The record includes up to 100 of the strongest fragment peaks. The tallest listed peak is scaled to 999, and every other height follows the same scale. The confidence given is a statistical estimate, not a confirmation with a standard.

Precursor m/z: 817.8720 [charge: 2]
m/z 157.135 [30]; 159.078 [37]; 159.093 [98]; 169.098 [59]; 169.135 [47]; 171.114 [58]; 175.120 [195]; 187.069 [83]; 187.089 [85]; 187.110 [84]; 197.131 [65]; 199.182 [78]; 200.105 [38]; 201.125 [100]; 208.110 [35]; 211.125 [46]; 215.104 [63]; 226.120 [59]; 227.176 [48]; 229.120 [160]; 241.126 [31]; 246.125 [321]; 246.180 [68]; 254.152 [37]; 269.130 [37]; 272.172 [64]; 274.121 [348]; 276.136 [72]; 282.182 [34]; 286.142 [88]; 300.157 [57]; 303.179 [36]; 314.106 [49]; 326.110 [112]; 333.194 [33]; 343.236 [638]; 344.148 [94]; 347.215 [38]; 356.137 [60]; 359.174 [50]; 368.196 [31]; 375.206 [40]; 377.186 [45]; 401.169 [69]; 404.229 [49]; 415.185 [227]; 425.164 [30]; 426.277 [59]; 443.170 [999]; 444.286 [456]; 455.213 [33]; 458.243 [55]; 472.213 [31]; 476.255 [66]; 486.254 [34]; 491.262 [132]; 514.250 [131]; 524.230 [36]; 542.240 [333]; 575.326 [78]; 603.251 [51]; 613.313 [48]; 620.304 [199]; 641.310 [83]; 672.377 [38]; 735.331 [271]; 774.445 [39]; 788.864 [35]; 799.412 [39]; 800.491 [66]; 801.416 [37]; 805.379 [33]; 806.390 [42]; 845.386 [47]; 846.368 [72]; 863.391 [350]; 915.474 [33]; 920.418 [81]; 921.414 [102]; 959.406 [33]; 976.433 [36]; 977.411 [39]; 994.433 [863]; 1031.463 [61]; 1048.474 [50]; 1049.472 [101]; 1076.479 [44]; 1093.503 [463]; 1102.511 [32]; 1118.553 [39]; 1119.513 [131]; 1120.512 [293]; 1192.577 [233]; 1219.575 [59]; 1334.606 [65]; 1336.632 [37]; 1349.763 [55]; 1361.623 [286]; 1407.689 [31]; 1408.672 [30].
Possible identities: no confident match
Observed mass: 1633.729 Da

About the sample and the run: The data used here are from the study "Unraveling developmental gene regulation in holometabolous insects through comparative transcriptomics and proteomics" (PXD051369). Sample species: Bombyx mori. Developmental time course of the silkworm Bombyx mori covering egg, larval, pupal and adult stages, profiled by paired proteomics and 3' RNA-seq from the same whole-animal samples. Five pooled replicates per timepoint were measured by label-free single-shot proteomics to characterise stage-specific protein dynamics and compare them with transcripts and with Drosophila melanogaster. The sample: material: whole animal; time: egg, freshly laid (white); stage: egg. Proteins were digested with trypsin. Instrument used: Orbitrap Exploris 480. Fragmentation used: HCD.